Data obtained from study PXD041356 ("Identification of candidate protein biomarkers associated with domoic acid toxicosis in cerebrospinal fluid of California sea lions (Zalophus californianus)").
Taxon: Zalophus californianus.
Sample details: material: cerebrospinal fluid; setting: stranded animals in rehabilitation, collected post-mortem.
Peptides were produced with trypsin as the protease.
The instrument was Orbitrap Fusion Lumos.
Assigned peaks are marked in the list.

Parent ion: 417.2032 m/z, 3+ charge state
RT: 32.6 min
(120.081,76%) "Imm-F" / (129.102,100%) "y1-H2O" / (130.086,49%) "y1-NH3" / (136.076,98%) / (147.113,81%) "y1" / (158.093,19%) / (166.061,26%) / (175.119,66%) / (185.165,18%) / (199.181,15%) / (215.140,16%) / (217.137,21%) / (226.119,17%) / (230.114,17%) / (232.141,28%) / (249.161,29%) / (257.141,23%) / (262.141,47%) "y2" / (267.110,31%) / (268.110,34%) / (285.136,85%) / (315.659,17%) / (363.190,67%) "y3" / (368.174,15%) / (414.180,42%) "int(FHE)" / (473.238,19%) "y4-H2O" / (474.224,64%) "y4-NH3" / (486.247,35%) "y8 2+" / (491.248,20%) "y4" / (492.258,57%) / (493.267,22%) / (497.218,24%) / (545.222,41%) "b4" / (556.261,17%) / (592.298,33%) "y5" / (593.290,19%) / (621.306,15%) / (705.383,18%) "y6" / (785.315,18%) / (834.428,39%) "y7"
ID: MFHELTQTDK (99%)
Error: +5.5 ppm; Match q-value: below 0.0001; Precursor neutral mass: 1248.588 Da